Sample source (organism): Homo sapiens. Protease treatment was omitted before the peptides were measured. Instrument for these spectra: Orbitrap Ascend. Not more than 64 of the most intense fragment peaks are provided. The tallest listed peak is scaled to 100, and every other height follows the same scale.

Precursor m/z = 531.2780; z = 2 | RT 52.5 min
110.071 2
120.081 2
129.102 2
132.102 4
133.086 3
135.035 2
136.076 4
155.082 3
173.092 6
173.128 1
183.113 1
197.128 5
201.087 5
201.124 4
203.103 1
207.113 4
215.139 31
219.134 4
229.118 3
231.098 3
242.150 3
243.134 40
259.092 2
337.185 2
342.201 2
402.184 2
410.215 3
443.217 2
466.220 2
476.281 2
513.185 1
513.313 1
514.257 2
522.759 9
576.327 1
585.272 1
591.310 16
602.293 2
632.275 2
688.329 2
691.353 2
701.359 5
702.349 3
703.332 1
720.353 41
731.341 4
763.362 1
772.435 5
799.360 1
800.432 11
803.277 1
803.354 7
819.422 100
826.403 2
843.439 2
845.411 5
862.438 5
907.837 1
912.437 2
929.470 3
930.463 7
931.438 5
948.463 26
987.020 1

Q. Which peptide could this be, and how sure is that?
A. LEVEDRTSL (prob. 99%)

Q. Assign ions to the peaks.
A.
y1	132.102
y2-H2O	201.124
a2	215.139
y2	219.134
int. EV	229.118
b2	243.134
b3	342.201
y7++	410.215
y8-NH3++	466.220
y4	476.281
p-NH3++	522.759
y5	591.310
y6-H2O	702.349
y6-NH3	703.332
y6	720.353
y7	819.422
b8-H2O	912.437
y8-NH3	931.438
y8	948.463

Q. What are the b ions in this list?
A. b2 and b3.

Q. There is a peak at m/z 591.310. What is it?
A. At m/z 591.310 the ion is y5, which denotes the last 5 residues (DRTSL), charge 1+.

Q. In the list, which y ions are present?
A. y1, y2, y4, y5, y6, y7 and y8.